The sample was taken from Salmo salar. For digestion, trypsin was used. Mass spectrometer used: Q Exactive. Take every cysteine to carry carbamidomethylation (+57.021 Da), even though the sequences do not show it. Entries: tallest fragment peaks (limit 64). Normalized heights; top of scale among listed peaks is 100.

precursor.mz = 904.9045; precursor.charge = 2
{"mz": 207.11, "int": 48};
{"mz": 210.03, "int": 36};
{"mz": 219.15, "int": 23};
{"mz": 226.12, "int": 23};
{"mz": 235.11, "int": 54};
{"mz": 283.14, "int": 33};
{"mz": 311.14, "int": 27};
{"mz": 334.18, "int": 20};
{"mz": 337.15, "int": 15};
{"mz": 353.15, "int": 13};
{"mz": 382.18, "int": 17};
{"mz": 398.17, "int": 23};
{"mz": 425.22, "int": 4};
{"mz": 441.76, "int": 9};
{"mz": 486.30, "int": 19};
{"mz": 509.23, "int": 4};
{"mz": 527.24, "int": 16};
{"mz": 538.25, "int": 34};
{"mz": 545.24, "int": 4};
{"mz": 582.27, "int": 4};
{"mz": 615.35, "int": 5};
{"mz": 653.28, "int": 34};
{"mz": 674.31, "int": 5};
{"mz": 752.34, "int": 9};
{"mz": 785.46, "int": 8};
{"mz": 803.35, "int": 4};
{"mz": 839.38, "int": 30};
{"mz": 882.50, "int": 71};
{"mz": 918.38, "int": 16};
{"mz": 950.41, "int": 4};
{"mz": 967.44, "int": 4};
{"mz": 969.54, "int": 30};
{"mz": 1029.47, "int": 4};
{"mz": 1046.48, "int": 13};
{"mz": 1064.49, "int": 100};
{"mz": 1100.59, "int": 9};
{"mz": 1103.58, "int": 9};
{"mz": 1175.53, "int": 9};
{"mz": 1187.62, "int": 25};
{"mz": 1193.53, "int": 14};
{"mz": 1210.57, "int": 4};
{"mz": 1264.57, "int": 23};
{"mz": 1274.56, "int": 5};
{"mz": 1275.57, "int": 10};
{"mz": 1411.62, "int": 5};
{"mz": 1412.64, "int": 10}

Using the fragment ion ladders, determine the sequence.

Since the precursor at m/z 904.9045 has charge 2+, its neutral mass is 1807.794 Da.

y series from the C-terminal end, starting value H2O + H+ (19.018):
y 538.25: +519.23 = a gap of unknown composition
y 653.28: +115.03 = D
y 752.34: +99.06 = V
y 839.38: +87.04 = S
y 967.44: +128.06 = Q
y 1064.49: +97.05 = P
y 1193.53: +129.04 = E
y 1264.57: +71.04 = A
y 1411.62: +147.05 = F
MH+ minus the last y ion: 397.18 = a gap of unknown composition

Reading the b ions from the N-terminus, with a proton (1.007) as the start:
b2 235.11: +234.10 = a gap consistent with A + Y, or F + S, or H + P
b3 398.17: +163.06 = Y
b4 545.24: +147.07 = F

From these steps alone: <gap 234.10>YFAEPQSVD<gap 519.23>.

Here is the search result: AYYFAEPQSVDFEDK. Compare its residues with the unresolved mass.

Gap 234.10 -> AY (234.100)
Gap 519.23 -> FEDK (519.233)
Its calculated mass is 1807.794 Da, and the precursor gives 1807.794.

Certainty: firm, 99%
Assigned peaks: 207.11 [a2], 226.12 [PQ internal], 235.11 [b2], 283.14 [YF-28 internal], 311.14 [YF internal], 382.18 [YFA internal], 398.17 [b3], 527.24 [PQSVD internal], 538.25 [y4], 545.24 [b4], 653.28 [y5], 752.34 [y6], 839.38 [y7], 950.41 [y8-17], 967.44 [y8], 1046.48 [y9-18], 1064.49 [y9], 1193.53 [y10], 1264.57 [y11], 1411.62 [y12]